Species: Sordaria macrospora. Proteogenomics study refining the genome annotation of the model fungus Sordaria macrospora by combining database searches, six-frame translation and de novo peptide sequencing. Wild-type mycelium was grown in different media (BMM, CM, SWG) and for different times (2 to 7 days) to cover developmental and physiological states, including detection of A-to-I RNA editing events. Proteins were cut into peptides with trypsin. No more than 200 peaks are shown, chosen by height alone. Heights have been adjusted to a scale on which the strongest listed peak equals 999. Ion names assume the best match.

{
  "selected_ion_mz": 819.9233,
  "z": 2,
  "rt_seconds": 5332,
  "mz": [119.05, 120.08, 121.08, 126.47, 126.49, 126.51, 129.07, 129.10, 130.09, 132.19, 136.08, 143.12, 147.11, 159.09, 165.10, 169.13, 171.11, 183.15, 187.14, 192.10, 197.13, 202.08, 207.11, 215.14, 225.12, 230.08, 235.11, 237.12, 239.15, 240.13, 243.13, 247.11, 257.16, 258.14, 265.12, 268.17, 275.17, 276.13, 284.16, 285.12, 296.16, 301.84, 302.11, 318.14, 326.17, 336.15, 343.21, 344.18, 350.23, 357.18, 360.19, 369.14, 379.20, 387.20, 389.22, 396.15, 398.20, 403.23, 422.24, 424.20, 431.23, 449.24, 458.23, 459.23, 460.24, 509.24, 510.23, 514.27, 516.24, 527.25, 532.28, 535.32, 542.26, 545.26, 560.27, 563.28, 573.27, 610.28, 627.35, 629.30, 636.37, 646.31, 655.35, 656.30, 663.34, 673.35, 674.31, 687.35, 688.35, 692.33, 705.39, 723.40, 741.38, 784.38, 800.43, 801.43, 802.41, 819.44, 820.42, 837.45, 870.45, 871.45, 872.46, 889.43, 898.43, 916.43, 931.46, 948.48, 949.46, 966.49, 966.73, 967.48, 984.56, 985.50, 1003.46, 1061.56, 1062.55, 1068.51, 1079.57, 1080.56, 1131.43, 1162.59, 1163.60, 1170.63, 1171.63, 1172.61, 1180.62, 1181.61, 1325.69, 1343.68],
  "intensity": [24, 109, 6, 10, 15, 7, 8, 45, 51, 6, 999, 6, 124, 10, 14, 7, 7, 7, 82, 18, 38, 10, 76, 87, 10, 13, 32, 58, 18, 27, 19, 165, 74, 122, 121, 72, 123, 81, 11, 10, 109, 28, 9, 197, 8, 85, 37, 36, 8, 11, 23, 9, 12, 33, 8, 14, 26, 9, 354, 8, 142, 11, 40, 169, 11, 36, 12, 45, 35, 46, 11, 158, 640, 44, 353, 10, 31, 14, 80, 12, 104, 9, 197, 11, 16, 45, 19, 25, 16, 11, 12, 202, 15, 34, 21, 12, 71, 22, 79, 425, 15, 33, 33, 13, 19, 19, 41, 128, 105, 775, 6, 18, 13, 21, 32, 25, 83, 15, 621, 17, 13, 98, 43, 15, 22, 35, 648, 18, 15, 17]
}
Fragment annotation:
* 147.11 = y1
* 275.17 = y2
* 422.24 = y3
* 535.32 = y4
* 636.37 = y5
* 723.40 = y6
* 837.45 = y7
* 966.49 = y8
* 1079.57 = y9
* 1180.62 = y10
* 1343.68 = y11
* 225.12 = b2
* 296.16 = b3
* 459.23 = b4
* 560.27 = b5
* 673.35 = b6
* 1003.46 = b9
* 129.10 = y1-H2O
* 130.09 = y1-NH3
* 257.16 = y2-H2O
* 258.14 = y2-NH3
* 705.39 = y6-H2O
* 948.48 = y8-H2O
* 949.46 = y8-NH3
* 1061.56 = y9-H2O
* 1062.55 = y9-NH3
* 663.34 = y11-H2O(2+)
* 207.11 = b2-H2O
* 542.26 = b5-H2O
* 655.35 = b6-H2O
* 898.43 = b8-H2O
* 197.13 = a2
* 268.17 = a3
* 431.23 = a4
* 187.14 = TL-CO internal
* 202.08 = NS internal
* 215.14 = TL internal
* 235.11 = AY internal
* 237.12 = YT-CO internal
* 243.13 = LE internal
* 247.11 = YT-H2O internal
* 265.12 = YT internal
* 276.13 = FQ internal
* 318.14 = AYT-H2O internal
* 326.17 = TLE-H2O internal
* 336.15 = AYT internal
* 344.18 = TLE internal
* 357.18 = LEN internal
* 389.22 = LFQ internal
* 120.08 = immonium F
* 136.08 = immonium Y
* 121.08 = immonium F isotope
Likeliest peptide: (pyro)-ELAYTLENSTLFQK
Match probability: 75%
Other possibilities: other (25%)